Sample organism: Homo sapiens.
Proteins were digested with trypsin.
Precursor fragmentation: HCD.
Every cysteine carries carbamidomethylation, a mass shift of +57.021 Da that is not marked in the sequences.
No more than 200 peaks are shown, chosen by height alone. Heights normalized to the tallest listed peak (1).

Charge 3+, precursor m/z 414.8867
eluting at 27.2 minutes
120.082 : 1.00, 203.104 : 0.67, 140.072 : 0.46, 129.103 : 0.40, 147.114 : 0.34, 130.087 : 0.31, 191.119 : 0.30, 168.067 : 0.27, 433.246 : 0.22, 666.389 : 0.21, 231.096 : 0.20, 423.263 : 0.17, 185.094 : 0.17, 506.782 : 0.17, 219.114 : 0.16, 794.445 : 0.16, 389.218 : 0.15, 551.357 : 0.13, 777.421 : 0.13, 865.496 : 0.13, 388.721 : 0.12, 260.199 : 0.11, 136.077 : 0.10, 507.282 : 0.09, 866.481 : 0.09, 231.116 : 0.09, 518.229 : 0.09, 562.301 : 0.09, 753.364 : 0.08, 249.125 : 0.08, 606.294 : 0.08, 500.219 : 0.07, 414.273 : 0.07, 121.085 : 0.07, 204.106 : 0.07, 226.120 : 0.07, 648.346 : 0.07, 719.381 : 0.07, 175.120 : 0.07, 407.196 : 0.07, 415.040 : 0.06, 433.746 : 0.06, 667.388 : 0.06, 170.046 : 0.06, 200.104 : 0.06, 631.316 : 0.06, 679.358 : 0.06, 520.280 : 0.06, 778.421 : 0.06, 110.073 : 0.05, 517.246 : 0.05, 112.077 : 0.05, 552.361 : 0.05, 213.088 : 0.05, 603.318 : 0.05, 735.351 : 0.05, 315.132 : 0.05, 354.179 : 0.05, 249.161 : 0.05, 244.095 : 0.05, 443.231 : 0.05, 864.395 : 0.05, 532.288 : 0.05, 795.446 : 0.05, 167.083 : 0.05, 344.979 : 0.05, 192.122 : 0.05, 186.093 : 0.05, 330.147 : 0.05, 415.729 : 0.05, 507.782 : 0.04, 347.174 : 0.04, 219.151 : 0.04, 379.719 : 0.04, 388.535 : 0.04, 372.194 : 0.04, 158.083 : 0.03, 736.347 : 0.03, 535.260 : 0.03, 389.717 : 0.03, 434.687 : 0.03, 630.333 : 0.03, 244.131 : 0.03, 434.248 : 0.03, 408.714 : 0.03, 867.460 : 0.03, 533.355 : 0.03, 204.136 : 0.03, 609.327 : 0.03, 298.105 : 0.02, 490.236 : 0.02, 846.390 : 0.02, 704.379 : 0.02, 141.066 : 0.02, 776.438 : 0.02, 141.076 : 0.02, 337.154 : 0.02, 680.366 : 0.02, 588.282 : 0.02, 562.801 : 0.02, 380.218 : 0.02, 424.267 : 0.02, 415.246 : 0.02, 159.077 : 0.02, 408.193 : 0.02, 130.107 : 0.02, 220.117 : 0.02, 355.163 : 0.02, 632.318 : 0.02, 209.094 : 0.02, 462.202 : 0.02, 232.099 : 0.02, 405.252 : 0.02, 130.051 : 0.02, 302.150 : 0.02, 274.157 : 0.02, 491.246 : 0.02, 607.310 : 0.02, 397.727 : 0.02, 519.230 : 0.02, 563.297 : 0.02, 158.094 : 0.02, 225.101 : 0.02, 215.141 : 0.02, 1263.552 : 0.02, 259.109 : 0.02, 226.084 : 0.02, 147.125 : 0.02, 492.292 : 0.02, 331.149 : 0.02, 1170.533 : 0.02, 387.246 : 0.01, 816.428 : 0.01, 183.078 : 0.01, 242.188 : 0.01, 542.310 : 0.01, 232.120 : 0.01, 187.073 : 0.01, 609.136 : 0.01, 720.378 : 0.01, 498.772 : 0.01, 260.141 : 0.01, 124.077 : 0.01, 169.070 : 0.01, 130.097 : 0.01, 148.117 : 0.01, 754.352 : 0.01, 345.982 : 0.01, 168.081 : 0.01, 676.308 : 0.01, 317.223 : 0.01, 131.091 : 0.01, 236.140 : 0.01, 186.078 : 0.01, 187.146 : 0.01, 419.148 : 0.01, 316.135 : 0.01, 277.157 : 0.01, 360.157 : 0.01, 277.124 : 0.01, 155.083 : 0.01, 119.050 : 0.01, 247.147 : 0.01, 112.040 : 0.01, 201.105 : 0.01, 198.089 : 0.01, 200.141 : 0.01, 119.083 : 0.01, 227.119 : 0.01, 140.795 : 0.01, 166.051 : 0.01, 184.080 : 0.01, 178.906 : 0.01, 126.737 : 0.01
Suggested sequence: TEFAQDKYIK (99%)
Calculated monoisotopic mass: 1241.6292 Da; Mass error: +7.3 ppm; Bonds covered: 8 of 9; Protein's organism: Homo sapiens; Neutral mass: 1241.638 Da
Annotation: y1 at 147.114; y2 at 260.199; y3 at 423.263; y4 at 551.357; y5 at 666.389; y6 at 794.445; y6^2 at 397.727; y7^2 at 433.246; y8^2 at 506.782; b2 at 231.096; y1-18 at 129.103; y1-17 at 130.087; y2-18 at 242.188; y3-18 at 405.252; y6-18 at 776.438; y6-17 at 777.421; y6-18^2 at 388.721; y9-18^2 at 562.301; b2-18 at 213.088; b3-18 at 360.157; a2 at 203.104; int(FA-28) at 191.119; int(AQ) at 200.104; int(FA) at 219.114; int(QD) at 244.095; int(DK) at 244.131; int(YI-28) at 249.161; int(YI) at 277.157; int(AQD) at 315.132; int(FAQ) at 347.174; int(DKY) at 407.196; int(AQDK) at 443.231; int(FAQD) at 462.202; int(DKYI) at 520.280; immonium F at 120.082; immonium Y at 136.077; immonium F 13C at 121.085; y1-17 13C at 131.091; y1 13C at 148.117; int(FA-28) 13C at 192.122; a2 13C at 204.106; int(FA) 13C at 220.117; b2 13C at 232.099; int(AQD) 13C at 316.135; y3 13C at 424.267; y7^2 13C at 433.746; y7^2 13C2 at 434.248; y8^2 13C at 507.282; y8^2 13C2 at 507.782; y4 13C at 552.361; y9-18^2 13C at 562.801; y9-18^2 13C2 at 563.297; y5 13C at 667.388; y6-17 13C at 778.421; y6 13C at 795.446